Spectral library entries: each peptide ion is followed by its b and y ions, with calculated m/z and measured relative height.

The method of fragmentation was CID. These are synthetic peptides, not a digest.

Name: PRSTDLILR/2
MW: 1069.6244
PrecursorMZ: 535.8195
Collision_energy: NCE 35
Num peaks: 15
175.119 11 y1
254.161 9 b2
288.203 3 y2
341.193 1 b3
401.287 3 y3
442.241 2 b4
487.293 7 y8^2
514.371 100 y4
557.268 79 b5
629.398 3 y5
670.352 10 b6
730.446 5 y6
783.436 24 b7
817.478 31 y7
896.520 22 b8

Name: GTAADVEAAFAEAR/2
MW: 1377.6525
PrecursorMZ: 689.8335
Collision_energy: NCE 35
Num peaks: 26
246.156 13 y2
301.151 6 b4
375.199 4 y3
416.178 11 b5
432.714 2 y8^2
446.236 56 y4
482.248 4 y9^2
515.246 39 b6
539.762 4 y10^2
575.280 22 y11^2
593.304 100 y5
610.799 11 y12^2
644.289 67 b7
661.323 19 y13^2
664.341 59 y6
715.326 24 b8
735.378 63 y7
786.363 56 b9
864.421 91 y8
933.431 35 b10
963.489 33 y9
1004.468 2 b11
1078.516 30 y10
1133.511 20 b12
1149.553 7 y11
1220.591 4 y12

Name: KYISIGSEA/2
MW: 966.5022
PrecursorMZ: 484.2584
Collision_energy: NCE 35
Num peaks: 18
219.098 11 y2
246.644 1 b4^2
292.166 8 b2
306.130 8 y3
331.697 2 b6^2
363.151 62 y4
375.213 3 b7^2
405.250 98 b3
439.735 64 b8^2
476.235 74 y5
492.282 14 b4
563.267 89 y6
605.366 100 b5
662.387 15 b6
676.351 8 y7
749.419 25 b7
839.415 1 y8
878.462 38 b8

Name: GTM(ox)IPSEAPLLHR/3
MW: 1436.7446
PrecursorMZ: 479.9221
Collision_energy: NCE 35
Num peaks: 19
159.076 3 b2
175.119 1 y1
306.112 10 b3
312.178 4 y2
318.203 24 y5^2
353.722 21 y6^2
419.196 10 b4
425.262 5 y3
461.759 2 y8^2
510.285 100 y9^2
538.346 3 y4
566.827 27 y10^2
632.324 1 b12^2
635.399 14 y5
640.345 68 y11^2
706.436 2 y6
732.323 2 b7
803.360 2 b8
1019.563 1 y9

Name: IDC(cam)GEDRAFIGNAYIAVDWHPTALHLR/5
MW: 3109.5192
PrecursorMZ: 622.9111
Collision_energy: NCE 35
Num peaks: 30
448.911 4 y11^3
472.775 10 y8^2
510.284 12 y13^3
532.727 4 b9^2
564.639 7 y14^3
565.815 20 y9^2
575.213 3 b5
588.318 3 y15^3
589.269 8 b10^2
609.383 3 y5
645.339 2 y17^3
672.862 43 y11^2
674.801 10 b12^2
683.034 5 y18^3
690.240 2 b6
708.381 100 y12^2
710.431 51 y6
732.057 3 y19^3
755.736 3 y20^3
764.923 55 y13^2
768.688 3 b20^3
791.851 43 b14^2
801.039 1 b21^3
807.484 9 y7
834.722 2 b22^3
846.341 9 b7
848.393 13 b15^2
881.973 2 y15^2
883.912 4 b16^2
1064.447 1 b9

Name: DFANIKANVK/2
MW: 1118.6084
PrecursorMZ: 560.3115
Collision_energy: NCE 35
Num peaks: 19
246.181 3 y2
263.103 20 b2
334.140 7 b3
336.724 2 y6^2
360.224 6 y3
393.745 15 y7^2
429.264 43 y8^2
431.261 31 y4
437.725 1 b8^2
448.183 12 b4
487.259 2 b9^2
502.798 100 y9^2
672.440 23 y6
689.362 2 b6
760.399 4 b7
786.483 28 y7
857.520 24 y8
874.442 7 b8
973.510 11 b9

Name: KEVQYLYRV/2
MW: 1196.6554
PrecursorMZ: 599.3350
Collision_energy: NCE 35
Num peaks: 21
243.140 1 b4^2
258.145 6 b2
274.187 4 y2
275.671 3 y4^2
324.671 2 b5^2
357.213 7 b3
421.232 2 y6^2
437.251 14 y3
462.745 2 b7^2
470.766 4 y7^2
485.272 12 b4
535.287 29 y8^2
540.795 36 b8^2
550.335 100 y4
648.335 4 b5
713.398 39 y5
761.419 6 b6
841.457 32 y6
924.483 5 b7
940.525 50 y7
1069.568 49 y8

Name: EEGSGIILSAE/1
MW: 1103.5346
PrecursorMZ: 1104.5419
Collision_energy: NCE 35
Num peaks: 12
419.214 3 y4
532.298 18 y5
573.251 9 b6
645.382 2 y6
686.336 46 b7
702.403 4 y7
789.435 7 y8
799.420 76 b8
846.457 22 y9
886.452 48 b9
957.489 100 b10
975.499 2 y10

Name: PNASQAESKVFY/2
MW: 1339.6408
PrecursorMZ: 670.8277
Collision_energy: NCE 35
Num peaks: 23
212.103 11 b2
283.140 18 b3
329.150 55 y2
370.172 8 b4
428.218 4 y3
457.222 6 b9^2
498.231 49 b5
506.757 40 b10^2
556.313 10 y4
569.268 17 b6
580.291 100 b11^2
643.345 24 y5
698.310 35 b7
772.388 16 y6
785.342 13 b8
843.425 24 y7
913.437 31 b9
971.483 7 y8
1012.506 91 b10
1058.515 15 y9
1129.552 16 y10
1159.574 11 b11
1243.595 4 y11

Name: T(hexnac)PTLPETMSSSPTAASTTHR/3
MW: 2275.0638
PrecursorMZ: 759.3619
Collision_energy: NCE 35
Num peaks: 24
312.178 1 y2
413.226 18 y3
471.244 11 y9^2
514.273 5 y4
558.276 2 y11^2
601.305 9 y5
667.312 2 y13^2
672.342 9 y6
717.836 5 y14^2
743.379 5 y7
782.357 1 y15^2
830.883 100 y16^2
842.414 2 b6
844.427 2 y8
887.425 7 y17^2
937.949 30 y18^2
941.480 13 y9
943.462 4 b7
986.476 2 y19^2
1028.512 45 y10
1074.502 2 b8
1115.544 6 y11
1202.576 2 y12
1660.760 4 y16

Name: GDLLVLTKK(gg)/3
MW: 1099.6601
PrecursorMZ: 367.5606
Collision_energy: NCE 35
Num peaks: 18
173.056 28 b2
195.129 2 y2^2
245.653 6 y3^2
261.156 16 y1
286.140 19 b3
302.195 24 y4^2
351.729 98 y5^2
389.251 4 y2
399.224 10 b4
408.271 59 y6^2
420.763 14 b8^2
464.813 100 y7^2
490.298 19 y3
498.292 7 b5
522.327 2 y8^2
603.382 23 y4
611.376 2 b6
702.451 13 y5

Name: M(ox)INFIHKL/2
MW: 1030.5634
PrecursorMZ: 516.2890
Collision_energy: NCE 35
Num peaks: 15
260.197 53 y2
261.127 39 b2
375.170 12 b3
386.694 7 b6^2
397.256 30 y3
442.771 4 y7^2
450.742 54 b7^2
510.340 9 y4
522.238 9 b4
635.322 11 b5
657.408 16 y5
771.451 100 y6
772.381 60 b6
884.535 4 y7
900.476 7 b7